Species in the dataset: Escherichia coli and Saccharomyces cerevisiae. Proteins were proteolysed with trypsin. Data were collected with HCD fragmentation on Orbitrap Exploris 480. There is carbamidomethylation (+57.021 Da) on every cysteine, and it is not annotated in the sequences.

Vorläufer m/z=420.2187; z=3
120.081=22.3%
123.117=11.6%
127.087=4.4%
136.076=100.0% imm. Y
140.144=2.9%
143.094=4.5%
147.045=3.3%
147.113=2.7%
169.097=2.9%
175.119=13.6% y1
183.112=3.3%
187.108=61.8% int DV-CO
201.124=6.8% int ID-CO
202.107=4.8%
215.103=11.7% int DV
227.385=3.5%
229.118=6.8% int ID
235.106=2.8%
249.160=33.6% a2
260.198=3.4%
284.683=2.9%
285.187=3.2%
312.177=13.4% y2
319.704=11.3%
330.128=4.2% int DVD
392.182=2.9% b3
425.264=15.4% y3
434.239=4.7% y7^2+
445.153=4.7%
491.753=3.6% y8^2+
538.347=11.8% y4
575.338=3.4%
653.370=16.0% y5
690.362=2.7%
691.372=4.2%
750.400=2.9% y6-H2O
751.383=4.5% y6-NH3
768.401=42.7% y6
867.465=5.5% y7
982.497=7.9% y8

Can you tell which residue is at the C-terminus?
R (arginine).

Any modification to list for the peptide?
No, there is none to report.

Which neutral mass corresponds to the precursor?
Evaluating 3 × (m/z − 1.00728) gives 1257.634 Da.

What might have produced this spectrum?
YIDVDDLLHR (0.99)

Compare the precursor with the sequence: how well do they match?
The calculated m/z equals 420.2191; accordingly, the error equals -0.9 ppm.

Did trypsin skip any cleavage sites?
It has none.

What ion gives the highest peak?
m/z 136.076 = imm. Y; the immonium ion of tyrosine.